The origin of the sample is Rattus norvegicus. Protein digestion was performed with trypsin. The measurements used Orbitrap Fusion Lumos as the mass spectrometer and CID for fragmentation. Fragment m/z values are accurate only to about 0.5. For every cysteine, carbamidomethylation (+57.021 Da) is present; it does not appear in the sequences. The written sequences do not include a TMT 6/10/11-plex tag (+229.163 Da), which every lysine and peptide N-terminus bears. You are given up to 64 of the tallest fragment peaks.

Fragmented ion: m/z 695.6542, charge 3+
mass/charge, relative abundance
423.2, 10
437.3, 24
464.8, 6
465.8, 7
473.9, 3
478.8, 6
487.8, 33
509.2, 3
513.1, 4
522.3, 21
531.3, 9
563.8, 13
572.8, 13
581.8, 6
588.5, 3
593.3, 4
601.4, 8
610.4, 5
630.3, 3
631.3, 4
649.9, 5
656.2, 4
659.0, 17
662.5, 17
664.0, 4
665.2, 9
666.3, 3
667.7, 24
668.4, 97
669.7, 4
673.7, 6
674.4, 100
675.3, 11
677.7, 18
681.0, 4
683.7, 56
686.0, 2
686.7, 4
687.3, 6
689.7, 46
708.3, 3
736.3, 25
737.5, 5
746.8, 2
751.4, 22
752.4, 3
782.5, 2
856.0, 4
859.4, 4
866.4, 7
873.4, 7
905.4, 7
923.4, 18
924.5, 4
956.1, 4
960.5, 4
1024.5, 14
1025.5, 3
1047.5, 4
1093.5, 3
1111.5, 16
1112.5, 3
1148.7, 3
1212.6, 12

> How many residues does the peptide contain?
It has 18 residues.

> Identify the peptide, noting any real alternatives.
SCTSAHTSTGDGTAM[+15.9949]VTR (confidence 99%)

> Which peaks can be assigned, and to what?
- b6 2+, 437.3
- b7 2+, 487.8
- y4, 522.3
- b8 2+, 531.3
- b9-H2O 2+, 572.8
- b9 2+, 581.8
- y5, 593.3
- b10 2+, 610.4
- b11-H2O 2+, 659.0
- b11 2+, 667.7
- p-H2O 3+, 689.7
- b5, 736.3
- b5 M+1, 737.5
- y7, 751.4
- y7 M+1, 752.4
- b14 2+, 782.5
- b15 2+, 856.0
- y8, 866.4
- b6, 873.4
- y9, 923.4
- y9 M+1, 924.5
- b17 2+, 956.1
- y10, 1024.5
- y10 M+1, 1025.5
- y11-H2O, 1093.5
- y11, 1111.5
- y11 M+1, 1112.5
- y12, 1212.6

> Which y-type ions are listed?
y4, y5, y7, y8, y9, y10, y11 and y12.